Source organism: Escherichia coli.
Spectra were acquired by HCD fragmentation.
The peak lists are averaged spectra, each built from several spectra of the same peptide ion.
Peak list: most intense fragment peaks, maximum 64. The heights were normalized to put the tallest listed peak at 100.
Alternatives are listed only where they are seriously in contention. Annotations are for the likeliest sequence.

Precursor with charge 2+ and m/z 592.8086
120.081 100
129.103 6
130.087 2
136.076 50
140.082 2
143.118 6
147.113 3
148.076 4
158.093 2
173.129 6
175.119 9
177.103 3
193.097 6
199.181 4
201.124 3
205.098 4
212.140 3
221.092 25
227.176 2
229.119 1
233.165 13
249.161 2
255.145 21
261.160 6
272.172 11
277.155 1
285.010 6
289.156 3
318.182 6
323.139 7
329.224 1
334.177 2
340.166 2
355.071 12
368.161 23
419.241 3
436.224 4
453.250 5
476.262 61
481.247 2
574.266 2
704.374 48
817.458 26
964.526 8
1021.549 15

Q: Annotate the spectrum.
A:
120.081	immonium F
136.076	immonium Y
158.093	y1-NH3
175.119	y1
177.103	int. GF-CO
193.097	a2
199.181	int. LL-CO
201.124	int. LD-CO
205.098	int. GF
221.092	b2
227.176	int. LL
229.119	int. LD
233.165	int. FL-CO
255.145	y2-NH3
261.160	int. FL
272.172	y2
318.182	int. GFL
340.166	a3
368.161	b3
419.241	y3
453.250	a4
476.262	y4
481.247	b4
574.266	y5-NH3
704.374	y6
817.458	y7
964.526	y8
1021.549	y9

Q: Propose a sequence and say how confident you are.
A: YGFLLDGFPR
Posterior probability: 99%

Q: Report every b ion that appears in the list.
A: b2, b3 and b4.

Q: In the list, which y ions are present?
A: y1, y2, y3, y4, y6, y7, y8 and y9.

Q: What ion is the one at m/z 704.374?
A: mz=704.374; ion=y6; description=the last 6 residues (LDGFPR), charge 1+

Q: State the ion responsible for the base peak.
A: Assignment for m/z 120.081: immonium F, i.e. the immonium ion of phenylalanine.